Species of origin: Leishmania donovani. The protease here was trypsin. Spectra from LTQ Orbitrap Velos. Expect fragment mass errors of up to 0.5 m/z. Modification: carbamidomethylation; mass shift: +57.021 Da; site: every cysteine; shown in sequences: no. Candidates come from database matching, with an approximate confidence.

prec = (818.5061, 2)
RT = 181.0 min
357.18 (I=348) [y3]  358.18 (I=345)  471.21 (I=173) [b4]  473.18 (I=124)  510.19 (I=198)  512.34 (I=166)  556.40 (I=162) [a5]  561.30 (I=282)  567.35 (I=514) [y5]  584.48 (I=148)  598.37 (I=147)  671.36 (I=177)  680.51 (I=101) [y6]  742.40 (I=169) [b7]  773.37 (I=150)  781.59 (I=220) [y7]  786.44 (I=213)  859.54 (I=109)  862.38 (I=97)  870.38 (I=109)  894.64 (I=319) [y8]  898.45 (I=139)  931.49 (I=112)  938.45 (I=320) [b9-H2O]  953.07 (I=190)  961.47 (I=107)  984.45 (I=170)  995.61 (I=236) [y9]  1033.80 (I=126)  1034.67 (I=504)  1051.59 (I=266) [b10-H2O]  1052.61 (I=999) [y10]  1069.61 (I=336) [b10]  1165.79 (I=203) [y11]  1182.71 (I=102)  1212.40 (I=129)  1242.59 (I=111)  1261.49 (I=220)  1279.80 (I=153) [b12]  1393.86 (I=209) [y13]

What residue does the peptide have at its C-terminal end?
K, lysine.

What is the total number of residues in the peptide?
15 residues long.

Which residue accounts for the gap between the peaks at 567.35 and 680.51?
The observed gap, 113.16, agrees with the residue mass of leucine or isoleucine (L/I), 113.08.

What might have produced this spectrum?
1) LEDLLGTLTIPIPLK (prob. 99%)